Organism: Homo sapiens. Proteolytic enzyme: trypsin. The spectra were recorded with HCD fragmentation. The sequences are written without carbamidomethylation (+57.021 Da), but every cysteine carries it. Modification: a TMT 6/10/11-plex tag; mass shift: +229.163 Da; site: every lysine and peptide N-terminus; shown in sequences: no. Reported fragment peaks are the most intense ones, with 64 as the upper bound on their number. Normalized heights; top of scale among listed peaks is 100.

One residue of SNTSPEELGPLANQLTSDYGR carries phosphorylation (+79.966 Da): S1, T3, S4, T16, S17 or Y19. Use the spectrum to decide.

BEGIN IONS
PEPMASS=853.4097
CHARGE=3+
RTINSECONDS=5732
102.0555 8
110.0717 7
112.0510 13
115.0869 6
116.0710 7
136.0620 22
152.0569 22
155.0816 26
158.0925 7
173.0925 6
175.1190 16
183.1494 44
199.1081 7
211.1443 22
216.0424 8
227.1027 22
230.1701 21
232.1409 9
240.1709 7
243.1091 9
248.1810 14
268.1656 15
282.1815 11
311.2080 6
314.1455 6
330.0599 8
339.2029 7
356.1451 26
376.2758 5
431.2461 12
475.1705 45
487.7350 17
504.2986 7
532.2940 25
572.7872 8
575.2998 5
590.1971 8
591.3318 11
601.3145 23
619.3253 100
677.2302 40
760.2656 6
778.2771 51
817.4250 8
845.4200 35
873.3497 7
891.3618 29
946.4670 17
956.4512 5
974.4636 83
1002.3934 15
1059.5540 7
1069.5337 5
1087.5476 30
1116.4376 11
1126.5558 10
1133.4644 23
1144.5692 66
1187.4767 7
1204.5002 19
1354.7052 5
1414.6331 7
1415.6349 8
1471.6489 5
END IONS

The modification must be on Y19, not on S17, to fit y3+ at 475.1705 and y4+ at 590.1971. y3+ at 475.1705, y4+ at 590.1971 and y5+ at 677.2302 will fit Y19 but will not fit T16. Y19 fits b4+ at 619.3253, b7+ at 974.4636 and b9+ at 1144.5692; the alternative, S4, fails to. Site assignment: Y19 (SNTSPEELGPLANQLTSDY(ph)GR).

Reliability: 0.99
Fragment annotation: 175.1190 [y1+], 232.1409 [y2+], 475.1705 [y3+], 590.1971 [y4+], 677.2302 [y5+], 778.2771 [y6+], 891.3618 [y7+], 1133.4644 [y9+], 1204.5002 [y10+], 1414.6331 [y12+], 1471.6489 [y13+], 431.2461 [b2+], 532.2940 [b3+], 619.3253 [b4+], 845.4200 [b6+], 974.4636 [b7+], 1087.5476 [b8+], 1144.5692 [b9+], 1354.7052 [b11+], 158.0925 [y1-NH3+], 760.2656 [y6-H2O+], 873.3497 [y7-H2O+], 1002.3934 [y8-NH3+], 1116.4376 [y9-NH3+], 1187.4767 [y10-NH3+], 601.3145 [b4-H2O+], 956.4512 [b7-H2O+], 1069.5337 [b8-H2O+], 1126.5558 [b9-H2O+], 504.2986 [a3+], 591.3318 [a4+], 817.4250 [a6+], 946.4670 [a7+], 1059.5540 [a8+], 155.0816 [int GP], 183.1494 [int PL-CO], 199.1081 [int PE-CO], 211.1443 [int PL], 227.1027 [int PE], 243.1091 [int NQ], 268.1656 [int LGP], 282.1815 [int PLA], 314.1455 [int ANQ], 339.2029 [int GPLA], 356.1451 [int PEE], 102.0555 [immonium E], 216.0424 [immonium Y(ph)], 230.1701 [tag ion], 1415.6349 [y12+ 13C]